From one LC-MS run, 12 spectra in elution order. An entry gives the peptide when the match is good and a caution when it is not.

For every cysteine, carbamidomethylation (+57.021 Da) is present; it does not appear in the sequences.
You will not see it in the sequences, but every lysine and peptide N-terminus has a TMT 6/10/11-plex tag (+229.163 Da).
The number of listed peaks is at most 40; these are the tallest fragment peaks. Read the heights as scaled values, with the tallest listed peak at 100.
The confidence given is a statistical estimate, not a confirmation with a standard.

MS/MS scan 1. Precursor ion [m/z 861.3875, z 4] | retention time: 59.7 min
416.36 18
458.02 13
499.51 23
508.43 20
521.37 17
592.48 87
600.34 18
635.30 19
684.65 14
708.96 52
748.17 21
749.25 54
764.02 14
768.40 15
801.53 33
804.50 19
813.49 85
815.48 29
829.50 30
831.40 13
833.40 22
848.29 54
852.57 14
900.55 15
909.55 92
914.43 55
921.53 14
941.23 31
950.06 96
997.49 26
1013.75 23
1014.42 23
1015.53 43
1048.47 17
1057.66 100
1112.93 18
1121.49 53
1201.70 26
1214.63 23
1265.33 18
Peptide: GVDVSQVTWQSQGDTPCSCCIVNNSN[Deamidated]GSR
Posterior probability: 0.85
Mods: deamidation on N26
Calculated mass: 3441.5187 Da
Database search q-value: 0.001
Source protein: Ketohexokinase (Khk, P97328)
Precursor neutral mass: 3441.521 Da
Annotated peaks: y19++ (1057.66); y17++ (950.06); b15++ (909.55); y14++ (813.49); b7+ (914.43); y8+ (848.29); y7+ (749.25); y10+ (1121.49); b11++ (708.96); b8+ (1015.53); b13++ (801.53); b6+ (815.48); b9+ (1201.70); b8-H2O+ (997.49); y21++ (1214.63); y18++ (1013.75); b8++ (508.43); y14-H2O++ (804.50); y6+ (635.30); y22++ (1265.33); b4+ (600.34); y19-H2O++ (1048.47); y5+ (521.37); b15-H2O++ (900.55); y16++ (921.53); y8-NH3+ (831.40)

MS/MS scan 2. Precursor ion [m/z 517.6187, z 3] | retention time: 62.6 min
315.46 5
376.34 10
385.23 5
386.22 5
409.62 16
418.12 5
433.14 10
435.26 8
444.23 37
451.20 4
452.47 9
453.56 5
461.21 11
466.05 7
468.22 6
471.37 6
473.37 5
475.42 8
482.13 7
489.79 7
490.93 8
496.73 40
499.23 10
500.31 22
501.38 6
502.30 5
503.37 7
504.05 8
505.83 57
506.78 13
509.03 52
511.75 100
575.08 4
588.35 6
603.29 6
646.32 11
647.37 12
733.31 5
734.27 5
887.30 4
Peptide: QIMNTSFNPLR selected as M+1
Posterior probability: 0.99
Mods: only the fixed ones
Calculated mass: 1548.8285 Da
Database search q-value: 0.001
Source protein: Lipase maturation factor 1 (Lmf1, Q3U3R4)
Precursor neutral mass: 1549.834 Da (M+1 peak)
Annotated peaks: b5++ (409.62); y5+ (646.32); y4+ (499.23); b2+ (471.37); y3+ (385.23); y6+ (733.31)

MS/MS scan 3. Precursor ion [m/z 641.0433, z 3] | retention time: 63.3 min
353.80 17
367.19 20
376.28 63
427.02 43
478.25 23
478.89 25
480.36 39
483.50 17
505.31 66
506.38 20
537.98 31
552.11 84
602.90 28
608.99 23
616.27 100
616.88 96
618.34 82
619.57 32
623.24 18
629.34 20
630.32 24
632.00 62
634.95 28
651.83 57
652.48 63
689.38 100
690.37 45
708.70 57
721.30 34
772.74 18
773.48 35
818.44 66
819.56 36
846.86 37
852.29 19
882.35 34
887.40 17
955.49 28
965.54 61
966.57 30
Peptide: HIPQFLHEALEK selected as M+1
Posterior probability: 0.99
Mods: only the fixed ones
Calculated mass: 1919.1035 Da
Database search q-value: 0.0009
Source protein: General transcription factor 3C polypeptide 4 (Gtf3c4, Q8BMQ2)
Precursor neutral mass: 1920.108 Da (M+1 peak)
Annotated peaks: y4+ (689.38); b8++ (616.27); b7++ (552.11); y3+ (618.34); y2+ (505.31); y5+ (818.44); y1+ (376.28); b6+ (965.54); b10++ (708.70); b9++ (651.83); y4+ 13C (690.37); b5++ (427.02); b2+ (480.36); y5+ 13C (819.56); y10++ (721.30); b6+ 13C (966.57); prec-H2O+++ (634.95); y6+ (955.49); y6++ (478.25); b1+ (367.19); y2+ 13C (506.38); b11++ (772.74); b6++ (483.50)

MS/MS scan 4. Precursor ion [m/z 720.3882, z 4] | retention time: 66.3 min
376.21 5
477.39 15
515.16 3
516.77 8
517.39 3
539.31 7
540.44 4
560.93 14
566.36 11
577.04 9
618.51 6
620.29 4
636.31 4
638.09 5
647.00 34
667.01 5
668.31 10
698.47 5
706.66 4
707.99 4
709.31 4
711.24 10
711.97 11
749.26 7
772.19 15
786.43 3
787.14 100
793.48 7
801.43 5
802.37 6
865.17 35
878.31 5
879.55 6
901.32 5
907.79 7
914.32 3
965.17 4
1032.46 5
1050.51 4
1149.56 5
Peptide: ENYLEATVWIHGDKEEEK selected as M+1
Posterior probability: 0.99
Mods: only the fixed ones
Calculated mass: 2876.5165 Da
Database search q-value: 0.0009
Source protein: Exosome complex exonuclease RRP44 (Dis3, Q9CSH3)
Precursor neutral mass: 2877.524 Da (M+1 peak)
Annotated peaks: y10++ (865.17); y7++ (647.00); y9++ (772.19); y5++ (560.93); b9++ (668.31); y10+++ (577.04); b4+ (749.26); b11++ (793.48); b13++ (879.55); b8+ (1149.56); y1+ (376.21); b5+ (878.31); b7-H2O+ (1032.46); b3+ (636.31); y12++ (965.17); b7+ (1050.51)

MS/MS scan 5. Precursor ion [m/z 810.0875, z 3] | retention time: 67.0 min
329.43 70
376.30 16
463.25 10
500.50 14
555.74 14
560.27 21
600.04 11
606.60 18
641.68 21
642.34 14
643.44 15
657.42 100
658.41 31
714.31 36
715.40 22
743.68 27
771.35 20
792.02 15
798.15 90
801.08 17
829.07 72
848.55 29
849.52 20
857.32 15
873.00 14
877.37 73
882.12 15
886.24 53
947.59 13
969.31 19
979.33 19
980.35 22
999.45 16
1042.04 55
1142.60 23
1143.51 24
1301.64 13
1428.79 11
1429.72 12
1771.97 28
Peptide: LGGLDYMYSAQGNGGGPPSK selected as M+1
Posterior probability: 0.98
Mods: only the fixed ones
Calculated mass: 2426.2306 Da
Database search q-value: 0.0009
Source protein: N-terminal kinase-like protein (Scyl1, Q9EQC5)
Precursor neutral mass: 2427.241 Da (M+1 peak)
Annotated peaks: y4+ (657.42); b16-H2O++ (877.37); b14++ (829.07); y4++ (329.43); b16++ (886.24); y5+ (714.31); y4+ 13C (658.41); b6+ or b15-H2O++ (848.55); b12++ (743.68); b8+ (1142.60); y5+ 13C (715.40); y3+ (560.27); y6+ (771.35); b7+ (979.33); y1+ (376.30); y9+ (999.45); b15++ (857.32); y12++ (643.44); y10-NH3++ or y10-H2O++ (555.74); y9++ (500.50); b11+ 13C (1429.72); b11+ (1428.79); y11++ (600.04); y2+ (463.25)

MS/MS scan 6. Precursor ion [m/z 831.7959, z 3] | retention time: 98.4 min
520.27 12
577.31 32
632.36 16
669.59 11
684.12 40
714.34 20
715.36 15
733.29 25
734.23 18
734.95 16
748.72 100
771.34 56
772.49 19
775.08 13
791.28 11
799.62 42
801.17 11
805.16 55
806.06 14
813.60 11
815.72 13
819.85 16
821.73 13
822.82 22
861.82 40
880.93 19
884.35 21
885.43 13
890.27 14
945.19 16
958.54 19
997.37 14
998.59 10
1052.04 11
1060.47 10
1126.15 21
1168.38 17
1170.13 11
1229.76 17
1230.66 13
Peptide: GPSFDVQVGLHELLGHGSGK selected as M+1
Posterior probability: 0.90
Mods: only the fixed ones
Calculated mass: 2491.3589 Da
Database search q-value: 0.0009
Precursor neutral mass: 2492.366 Da (M+1 peak)
Annotated peaks: b12++ (748.72); y6+ (771.34); b13++ (805.16); b11++ (684.12); b14++ (861.82); y4+ (577.31); b5+ (733.29); y7+ (884.35); y5+ (714.34); y6+ 13C (772.49); b16++ (958.54); y15++ or b15-H2O++ (880.93); y10++ (632.36); y7+ 13C (885.43); y3+ (520.27)

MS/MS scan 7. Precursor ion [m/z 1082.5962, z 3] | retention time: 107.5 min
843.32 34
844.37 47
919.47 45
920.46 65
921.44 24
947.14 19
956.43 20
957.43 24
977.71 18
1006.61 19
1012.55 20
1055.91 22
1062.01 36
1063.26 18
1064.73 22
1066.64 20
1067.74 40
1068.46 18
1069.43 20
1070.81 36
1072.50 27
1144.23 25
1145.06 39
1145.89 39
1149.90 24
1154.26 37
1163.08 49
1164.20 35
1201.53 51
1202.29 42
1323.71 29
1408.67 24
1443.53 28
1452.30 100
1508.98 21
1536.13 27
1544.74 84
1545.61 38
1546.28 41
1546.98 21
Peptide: LSGIN[Deamidated]EIPRPFSPPVTSNTSPPPTAPLAR selected as M+2
Posterior probability: 0.35
Other possibilities: LSGINEIPRPFSPPVTSN[Deamidated]TSPPPTAPLAR selected as M+2 (0.10); LSGINEIPRPFSPPVTSNTSPPPTAPLAR selected as M+3 (0.05)
The extra dalton could be deamidation or an isotope peak.
Precursor neutral mass: 3244.767 Da (M+2 peak)
Annotated peaks (top candidate): b20++ (1163.08); b6+ (844.37); y9+ (919.47); b26++ (1443.53); y22++ (1144.23); b7+ (957.43); y15+ (1508.98); b18++ (1069.43); b17++ (1012.55); y10+ (1006.61)

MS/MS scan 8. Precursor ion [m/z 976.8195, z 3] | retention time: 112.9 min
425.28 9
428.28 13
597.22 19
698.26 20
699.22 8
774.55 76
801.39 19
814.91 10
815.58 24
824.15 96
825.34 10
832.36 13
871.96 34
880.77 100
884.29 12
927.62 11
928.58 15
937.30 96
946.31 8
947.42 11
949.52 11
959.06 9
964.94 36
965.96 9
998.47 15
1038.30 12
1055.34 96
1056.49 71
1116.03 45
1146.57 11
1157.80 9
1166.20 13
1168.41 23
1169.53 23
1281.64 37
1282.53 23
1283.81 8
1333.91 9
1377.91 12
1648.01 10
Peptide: VVSAM[Oxidation]VNSLDDNGVLIGNWTGDYSR selected as M+1
Posterior probability: 0.85
Other possibilities: VVSAM[Oxidation]VNSLDDN[Deamidated]GVLIGNWTGDYSR (0.10)
The extra dalton could be deamidation or an isotope peak.
Mods: oxidation on M5
Calculated mass: 2926.4334 Da
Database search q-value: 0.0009
Source protein: Protein-glutamine gamma-glutamyltransferase K (Tgm1, Q9JLF6)
Precursor neutral mass: 2927.437 Da (M+1 peak)
Annotated peaks (top candidate): b15++ (880.77); b16++ (937.30); b14++ (824.15); y9+ (1055.34); b13++ (774.55); y9+ 13C (1056.49); b19++ (1116.03); y11+ (1281.64); y10+ (1168.41); y11+ 13C (1282.53); y6+ (698.26); y5+ (597.22); y8+ (998.47); b2+ (428.28); b20++ (1166.20); b6+ (832.36); y7+ (884.29); y9-NH3+ (1038.30); b9+ (1146.57); b14-H2O++ (814.91); b23++ (1333.91); y3+ (425.28); y6+ 13C (699.22); b7+ (946.31)

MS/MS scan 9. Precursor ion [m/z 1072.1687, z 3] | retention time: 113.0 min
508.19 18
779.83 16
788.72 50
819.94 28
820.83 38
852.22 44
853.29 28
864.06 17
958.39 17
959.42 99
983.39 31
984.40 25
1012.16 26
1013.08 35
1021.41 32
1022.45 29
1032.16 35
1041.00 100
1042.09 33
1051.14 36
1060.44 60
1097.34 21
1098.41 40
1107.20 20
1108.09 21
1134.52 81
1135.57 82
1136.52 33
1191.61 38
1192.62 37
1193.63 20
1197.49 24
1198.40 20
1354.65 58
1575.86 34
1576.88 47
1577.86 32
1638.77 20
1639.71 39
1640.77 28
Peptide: NFPSSCVLGPEGTPASWTLMDQTGEM[Oxidation]R selected as M+1
Posterior probability: 0.85
Mods: oxidation on M26
Calculated mass: 3212.4780 Da
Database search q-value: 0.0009
Source protein: Glycine N-acyltransferase (Glyat, Q91XE0)
Precursor neutral mass: 3213.484 Da (M+1 peak)
Annotated peaks: b8+ (1134.52); b13++ (788.72); y7+ (852.22); b9+ (1191.61); b13+ (1575.86); b7+ (1021.41); y8+ (983.39); y7+ 13C (853.29); y14++ (819.94); y18++ (1012.16); y8+ 13C (984.40); y10+ (1197.49); y20++ (1097.34); y10+ 13C (1198.40); b19-H2O++ (1107.20); y14+ (1638.77); y4+ (508.19); b13-H2O++ or b13-NH3++ (779.83)

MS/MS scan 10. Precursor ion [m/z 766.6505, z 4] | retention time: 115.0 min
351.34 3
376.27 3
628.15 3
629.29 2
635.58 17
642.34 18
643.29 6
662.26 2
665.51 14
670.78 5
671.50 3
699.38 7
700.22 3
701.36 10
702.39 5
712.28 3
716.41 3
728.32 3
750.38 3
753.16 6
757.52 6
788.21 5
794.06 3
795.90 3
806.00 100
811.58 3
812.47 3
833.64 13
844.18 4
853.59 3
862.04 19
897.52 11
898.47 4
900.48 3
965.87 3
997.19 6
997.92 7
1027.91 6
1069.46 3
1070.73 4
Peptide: EGLLPASDQEAGGPSDIFSSSSPLDK selected as M+1
Posterior probability: 0.85
Mods: only the fixed ones
Calculated mass: 3061.5497 Da
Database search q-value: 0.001
Source protein: WASH complex subunit 2 (Washc2, Q6PGL7)
Precursor neutral mass: 3062.573 Da (M+1 peak)
Annotated peaks: y15++ (862.04); b4+ (642.34); b10++ (635.58); y14++ (833.64); b7+ or y16++ (897.52); y4+ (701.36); b4+ 13C (643.29); y4+ 13C (702.39); y1+ (376.27)

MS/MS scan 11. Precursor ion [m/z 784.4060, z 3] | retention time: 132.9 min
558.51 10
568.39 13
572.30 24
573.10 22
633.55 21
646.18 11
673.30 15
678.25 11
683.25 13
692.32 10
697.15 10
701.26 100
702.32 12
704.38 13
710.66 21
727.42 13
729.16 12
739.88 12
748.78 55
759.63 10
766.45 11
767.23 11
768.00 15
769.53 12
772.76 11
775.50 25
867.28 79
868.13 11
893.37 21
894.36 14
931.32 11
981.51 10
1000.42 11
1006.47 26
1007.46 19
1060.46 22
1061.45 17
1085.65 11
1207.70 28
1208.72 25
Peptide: VSSFENLHFENLWETLR selected as M+1
Posterior probability: 0.98
Mods: only the fixed ones
Calculated mass: 2349.1956 Da
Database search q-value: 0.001
Source protein: DNA helicase B (Helb, Q6NVF4)
Precursor neutral mass: 2350.196 Da (M+1 peak)
Annotated peaks: b10-H2O++ (701.26); y9+ (1207.70); b7+ (1006.47); y9+ 13C (1208.72); b8++ (572.30); y8+ (1060.46); b6+ (893.37); b7+ 13C (1007.46); y8+ 13C (1061.45); y10++ (673.30); b6+ 13C (894.36); y5+ (704.38); b11++ (767.23); y7+ (931.32); b14++ (981.51)

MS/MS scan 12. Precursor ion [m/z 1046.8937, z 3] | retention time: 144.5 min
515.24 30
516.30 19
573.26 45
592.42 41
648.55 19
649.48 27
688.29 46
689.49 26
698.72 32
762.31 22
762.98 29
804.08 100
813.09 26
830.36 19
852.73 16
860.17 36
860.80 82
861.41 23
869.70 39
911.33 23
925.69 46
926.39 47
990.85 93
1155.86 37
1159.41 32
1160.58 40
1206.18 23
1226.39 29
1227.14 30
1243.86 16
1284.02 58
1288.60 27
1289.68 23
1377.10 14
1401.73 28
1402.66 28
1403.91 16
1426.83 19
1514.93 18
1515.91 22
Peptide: LGDPAEYAHLVQTIIENPFLN[Deamidated]GEVIR
Posterior probability: 0.99
Mods: deamidation on N21
Calculated mass: 3137.6600 Da
Source protein: 3-hydroxyacyl-CoA dehydrogenase type-2 (Hsd17b10, O08756)
Precursor neutral mass: 3137.659 Da
Annotated peaks: b13-H2O++ (804.08); b16++ (990.85); b21++ (1284.02); b15++ (926.39); y6+ (688.29); y5+ (573.26); b9++ (592.42); b19-H2O++ (1160.58); b14++ (869.70); y10+ (1159.41); y18+++ or b11++ (698.72); b3+ (515.24); b20++ (1226.39); y12+ (1401.73); y12+ 13C (1402.66); y11+ (1288.60); b13++ (813.09); y11+ 13C (1289.68); b12++ (762.31); y4+ (516.30); b23++ (1377.10)

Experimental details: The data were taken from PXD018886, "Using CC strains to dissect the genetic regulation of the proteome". organism=Mus musculus. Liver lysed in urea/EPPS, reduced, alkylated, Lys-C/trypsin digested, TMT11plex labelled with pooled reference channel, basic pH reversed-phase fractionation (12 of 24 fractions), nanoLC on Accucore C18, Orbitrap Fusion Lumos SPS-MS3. Conditions of this sample: material: liver; strain: Collaborative Cross inbred strains (mixed); mixed: 10 Collaborative Cross mice of both sexes plus pooled reference channel. For digestion, trypsin was used. MS instrument: Orbitrap Fusion Lumos | fragmentation: CID. MS2 resolution: low (0.5 m/z tolerance).